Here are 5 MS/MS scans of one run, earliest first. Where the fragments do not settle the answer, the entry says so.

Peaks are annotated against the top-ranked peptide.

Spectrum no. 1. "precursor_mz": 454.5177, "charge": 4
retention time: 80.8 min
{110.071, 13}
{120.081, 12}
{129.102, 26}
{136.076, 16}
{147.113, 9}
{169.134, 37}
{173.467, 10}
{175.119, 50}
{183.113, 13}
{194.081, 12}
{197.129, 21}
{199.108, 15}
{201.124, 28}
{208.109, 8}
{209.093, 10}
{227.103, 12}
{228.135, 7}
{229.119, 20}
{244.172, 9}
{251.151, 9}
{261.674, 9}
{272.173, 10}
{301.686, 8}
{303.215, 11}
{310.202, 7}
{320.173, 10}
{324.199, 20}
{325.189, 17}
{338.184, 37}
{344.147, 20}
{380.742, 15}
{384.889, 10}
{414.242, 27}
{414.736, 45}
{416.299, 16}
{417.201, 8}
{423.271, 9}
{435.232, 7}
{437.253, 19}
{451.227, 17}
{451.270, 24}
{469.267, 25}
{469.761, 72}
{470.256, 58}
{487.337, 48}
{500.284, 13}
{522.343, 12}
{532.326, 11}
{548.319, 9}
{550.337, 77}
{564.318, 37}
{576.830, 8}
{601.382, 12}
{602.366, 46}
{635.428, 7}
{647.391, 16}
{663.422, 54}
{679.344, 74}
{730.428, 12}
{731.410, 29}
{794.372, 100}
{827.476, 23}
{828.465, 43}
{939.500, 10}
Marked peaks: 175.119 y1 +R | 303.215 y2 +K | 416.299 y3 +L | 487.337 y4 +A | 244.172 y4(2+) | 602.366 y5 +N[+0.9840] | 301.686 y5(2+) | 731.410 y6 +E | 828.465 y7 +P | 414.736 y7(2+) | 576.830 y10(2+) +PVQ | 384.889 y10(3+) | 201.124 b2 +IS | 338.184 b3 +H | 451.270 b4 +L | 550.337 b5 +V | 663.422 b6 +L | 380.742 b7(2+) +P | 939.500 y8-NH3 | 469.761 y8-H2O(2+) | 470.256 y8-NH3(2+) | 730.428 y13-H2O(2+) | 183.113 b2-H2O | 320.173 b3-H2O | 532.326 b5-H2O | 423.271 a4 | 522.343 a5 | 635.428 a6 | 169.134 internal-PV-CO | 197.129 internal-PV | 199.108 internal-PE-CO | 209.093 internal-PE-H2O | 227.103 internal-PE | 228.135 internal-VQ | 251.151 internal-HL | 325.189 internal-PVQ | 437.253 internal-SHLV | 110.071 immonium H
Peptide call: ISHLVLPVQPEN[+0.9840]ALKR, confident, 99%
Backbone bonds with an ion: 13 of 15
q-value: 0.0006
Observed mass: 1814.042 Da

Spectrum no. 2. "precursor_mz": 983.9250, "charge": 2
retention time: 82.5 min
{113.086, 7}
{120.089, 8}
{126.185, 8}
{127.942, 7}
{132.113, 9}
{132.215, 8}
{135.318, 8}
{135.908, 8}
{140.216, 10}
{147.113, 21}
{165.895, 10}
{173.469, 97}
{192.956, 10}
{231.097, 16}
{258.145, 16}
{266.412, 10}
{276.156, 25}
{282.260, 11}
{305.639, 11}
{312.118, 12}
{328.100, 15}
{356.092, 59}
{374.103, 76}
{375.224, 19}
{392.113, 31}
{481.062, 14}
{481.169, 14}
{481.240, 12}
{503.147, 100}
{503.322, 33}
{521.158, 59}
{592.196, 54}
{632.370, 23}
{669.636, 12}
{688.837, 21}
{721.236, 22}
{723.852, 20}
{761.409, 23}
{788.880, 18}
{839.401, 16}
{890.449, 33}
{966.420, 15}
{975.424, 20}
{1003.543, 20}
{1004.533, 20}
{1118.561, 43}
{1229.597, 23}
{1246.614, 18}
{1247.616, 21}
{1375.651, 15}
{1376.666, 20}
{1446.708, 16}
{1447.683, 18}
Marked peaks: 147.113 y1 +K | 276.156 y2 +E | 375.224 y3 +V | 503.322 y4 +K | 632.370 y5 +E | 761.409 y6 +E | 890.449 y7 +E | 1003.543 y8 +I | 1118.561 y9 +D | 1246.614 y10 +Q | 1375.651 y11 +E | 1446.708 y12 +A | 723.852 y12(2+) | 392.113 b3 +[+27.9949]-C[+58.0055]TT | 521.158 b4 +E | 592.196 b5 +A | 721.236 b6 +E | 258.145 y2-H2O | 1229.597 y10-NH3 | 374.103 b3-H2O | 503.147 b4-H2O | 975.424 parent-NH3(2+) | 231.097 internal-TE | 1247.616 y10 13C
Peptide call: [+27.9949]-C[+58.0055]TTEAEQDIEEEKVEK, probable, 90%
Backbone bonds with an ion: 13 of 15
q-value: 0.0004
Observed mass: 1965.835 Da

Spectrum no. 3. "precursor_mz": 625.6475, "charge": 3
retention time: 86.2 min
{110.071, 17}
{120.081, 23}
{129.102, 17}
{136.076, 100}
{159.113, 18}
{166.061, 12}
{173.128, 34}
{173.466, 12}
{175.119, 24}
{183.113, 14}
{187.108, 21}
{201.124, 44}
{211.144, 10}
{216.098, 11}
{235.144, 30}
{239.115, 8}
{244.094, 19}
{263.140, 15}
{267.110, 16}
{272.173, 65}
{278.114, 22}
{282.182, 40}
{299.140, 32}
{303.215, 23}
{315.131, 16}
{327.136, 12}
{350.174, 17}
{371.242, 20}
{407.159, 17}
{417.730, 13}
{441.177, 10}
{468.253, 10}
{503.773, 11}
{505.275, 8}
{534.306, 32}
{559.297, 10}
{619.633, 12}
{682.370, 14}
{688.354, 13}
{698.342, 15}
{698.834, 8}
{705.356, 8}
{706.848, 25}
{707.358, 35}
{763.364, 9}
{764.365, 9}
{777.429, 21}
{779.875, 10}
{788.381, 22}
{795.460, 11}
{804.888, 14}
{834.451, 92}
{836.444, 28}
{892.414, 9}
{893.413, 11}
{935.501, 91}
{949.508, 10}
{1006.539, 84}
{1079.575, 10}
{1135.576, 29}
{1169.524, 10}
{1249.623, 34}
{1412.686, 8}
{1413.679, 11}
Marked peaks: 175.119 y1 +R | 272.173 y2 +P | 371.242 y3 +V | 534.306 y4 +Y | 777.429 y6 +GK[+58.0055] | 834.451 y7 +G | 417.730 y7(2+) | 935.501 y8 +T | 468.253 y8(2+) | 1006.539 y9 +A | 503.773 y9(2+) | 1135.576 y10 +E | 1249.623 y11 +N | 1412.686 y12 +Y | 706.848 y12(2+) | 788.381 y13(2+) +Y | 201.124 b2 +IS | 183.113 b2-H2O | 282.182 b3-H2O | 173.128 a2 | 159.113 internal-SV-CO | 187.108 internal-SV | 216.098 internal-TGG | 235.144 internal-VY-CO | 244.094 internal-NE | 263.140 internal-VY | 278.114 internal-YN | 299.140 internal-YY-CO | 315.131 internal-NEA | 327.136 internal-YY | 350.174 internal-K[+58.0055]Y | 407.159 internal-YNE | 441.177 internal-YYN | 136.076 immonium Y | 1413.679 y12 13C
Peptide call: ISVYYNEATGGK[+58.0055]YVPR, likely, 75% or something unlisted, unlikely, 25%
Observed mass: 1873.921 Da

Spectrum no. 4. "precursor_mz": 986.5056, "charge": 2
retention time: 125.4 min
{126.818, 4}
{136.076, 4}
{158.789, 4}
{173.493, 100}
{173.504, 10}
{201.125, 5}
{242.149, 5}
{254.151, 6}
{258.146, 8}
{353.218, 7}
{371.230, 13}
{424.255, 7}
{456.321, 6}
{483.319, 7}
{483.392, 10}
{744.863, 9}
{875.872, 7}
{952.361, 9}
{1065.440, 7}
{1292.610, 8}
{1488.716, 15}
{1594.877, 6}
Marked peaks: 952.361 y9 | 1065.440 y10 +I | 1292.610 y13 +GAV | 1488.716 y15 +PV | 744.863 y15(2+) | 201.125 b2 +IS | 371.230 b4 +LG | 258.146 y3-NH3 | 353.218 b4-H2O | 254.151 internal-PVG | 424.255 internal-PVGAV
Peptide call: ISLGLPVGAVIN[+0.9840]C[+58.0055]ADNTGAK, possible, 40% or ISLGLPVGAVINC[+58.0055]ADN[+0.9840]TGAK, possible, 40% or something unlisted, unlikely, 20%
The site of the modification is ambiguous.
Observed mass: 1970.997 Da

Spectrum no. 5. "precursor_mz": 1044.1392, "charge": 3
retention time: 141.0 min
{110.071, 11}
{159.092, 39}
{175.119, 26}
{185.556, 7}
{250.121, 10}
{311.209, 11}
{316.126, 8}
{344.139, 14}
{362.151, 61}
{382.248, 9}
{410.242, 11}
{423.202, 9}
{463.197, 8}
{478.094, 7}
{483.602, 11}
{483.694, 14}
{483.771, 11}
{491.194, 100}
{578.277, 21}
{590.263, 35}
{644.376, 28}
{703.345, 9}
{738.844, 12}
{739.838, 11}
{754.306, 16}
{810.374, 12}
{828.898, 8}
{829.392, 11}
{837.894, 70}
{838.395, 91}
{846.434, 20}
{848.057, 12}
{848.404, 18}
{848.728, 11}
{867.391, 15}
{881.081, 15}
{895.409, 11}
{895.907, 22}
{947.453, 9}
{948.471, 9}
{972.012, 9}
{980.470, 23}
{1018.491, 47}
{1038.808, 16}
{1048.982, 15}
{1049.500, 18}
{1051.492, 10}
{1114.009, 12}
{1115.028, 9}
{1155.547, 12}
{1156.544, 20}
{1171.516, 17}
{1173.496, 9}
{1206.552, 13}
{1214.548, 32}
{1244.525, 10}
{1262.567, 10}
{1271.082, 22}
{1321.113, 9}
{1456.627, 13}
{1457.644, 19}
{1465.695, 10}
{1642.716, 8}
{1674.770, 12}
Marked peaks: 175.119 y1 +R | 644.376 y5 | 846.434 y7 +SD | 1018.491 y9 +GD | 1155.547 y10 +H | 578.277 y10(2+) | 738.844 y13(2+) +GTY | 1674.770 y15 +PT | 837.894 y15(2+) | 895.409 y16(2+) +D | 980.470 y18(2+) +GI | 1048.982 y19(2+) +H | 1214.548 y22(2+) +SDE | 1271.082 y23(2+) +I | 362.151 b2 +[+27.9949]-FW | 491.194 b3 +E | 590.263 b4 +V | 703.345 b5 +I | 1171.516 b9 | 1456.627 b12 +GID | 828.898 y15-H2O(2+) | 1262.567 y23-NH3(2+) | 344.139 b2-H2O | 463.197 a3 | 423.202 internal-HGID | 110.071 immonium H | 159.092 immonium W | 829.392 y15-H2O(2+) 13C | 838.395 y15(2+) 13C | 895.907 y16(2+) 13C
Peptide call: [+27.9949]-FWEVISDEHGIDPTGTYHGDSDLQLDR, likely, 80% or something unlisted, unlikely, 20%
Observed mass: 3129.396 Da

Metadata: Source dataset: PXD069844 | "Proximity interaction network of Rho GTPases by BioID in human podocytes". Origin (species): Homo sapiens. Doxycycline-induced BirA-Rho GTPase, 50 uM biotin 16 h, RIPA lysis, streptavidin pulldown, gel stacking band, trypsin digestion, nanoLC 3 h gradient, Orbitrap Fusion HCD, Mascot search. Sample conditions: material: immortalized podocytes, streptavidin pulldown; treatment: BioID bait Rac1; genotype: nucleotide-free mutant. Enzyme: trypsin. The instrument used was Orbitrap Fusion.